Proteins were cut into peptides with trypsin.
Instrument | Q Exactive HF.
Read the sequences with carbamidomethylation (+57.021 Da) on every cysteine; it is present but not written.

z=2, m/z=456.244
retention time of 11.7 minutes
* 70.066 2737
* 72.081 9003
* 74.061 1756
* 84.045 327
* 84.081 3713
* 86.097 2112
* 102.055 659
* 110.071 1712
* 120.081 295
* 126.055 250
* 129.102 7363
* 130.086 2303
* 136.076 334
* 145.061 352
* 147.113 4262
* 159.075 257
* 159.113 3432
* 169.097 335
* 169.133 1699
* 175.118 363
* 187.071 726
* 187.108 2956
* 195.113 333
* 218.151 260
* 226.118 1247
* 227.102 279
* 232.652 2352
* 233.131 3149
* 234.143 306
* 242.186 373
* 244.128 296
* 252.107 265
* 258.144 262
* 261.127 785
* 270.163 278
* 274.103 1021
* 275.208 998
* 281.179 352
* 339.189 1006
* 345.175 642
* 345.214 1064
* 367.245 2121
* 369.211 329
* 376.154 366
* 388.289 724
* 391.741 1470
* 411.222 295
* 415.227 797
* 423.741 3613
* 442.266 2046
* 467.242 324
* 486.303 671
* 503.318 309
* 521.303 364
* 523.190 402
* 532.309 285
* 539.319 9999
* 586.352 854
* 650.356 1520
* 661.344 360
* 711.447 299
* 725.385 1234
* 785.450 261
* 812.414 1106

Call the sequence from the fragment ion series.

A neutral mass of 910.473 Da follows from the precursor at m/z 456.244 with charge 2+.

For the y series, read from the C-terminus and start from water plus a proton (19.018):
y1 147.113: +128.095 = K
y3 345.214: +198.101 = a gap that may be P + T (this step gives no order)
y4 442.266: +97.052 = P
y5 539.319: +97.053 = P
y? 725.385: +186.066 = a gap that may be W, or A + D, or E + G (this step gives no order)
y? 812.414: +87.029 = S
Step from the final y ion to the whole peptide (MH+): 99.07 = V

Here is the b series, read from the N-terminus and starting from a proton (1.007):
b2 187.108: +186.101 = a gap that may be S + V (this step gives no order)
b3 244.128: +57.020 = G

Joining the ladders at b 244.128 and y 539.319: 129.04 = E

Putting the steps together: VSGEPP<198.101>K. This is not a full sequence.

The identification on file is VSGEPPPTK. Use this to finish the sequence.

198.101 Da is PT, whose residues add up to 198.100.
Peptide mass: 910.476 Da (calculated).

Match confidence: 0.99
Peak assignments:
  70.066 imm(P)
  72.081 imm(V)
  74.061 imm(T)
  84.045 imm(E-H2O)
  84.081 imm(K-NH3)
  102.055 imm(E)
  129.102 y(1)-H2O
  130.086 y(1)-NH3
  145.061 internal SG
  147.113 y(1)
  159.075 internal GE-CO
  159.113 a(2)
  169.097 b(2)-H2O
  187.071 internal GE
  187.108 b(2)
  195.113 internal PP
  226.118 b(3)-H2O
  227.102 internal EP
  244.128 b(3)
  270.163 y(5)++
  274.103 internal SGE
  345.214 y(3)
  442.266 y(4)
  521.303 y(5)-H2O
  539.319 y(5)
  650.356 y(6)-H2O
  725.385 y(7)
  812.414 y(8)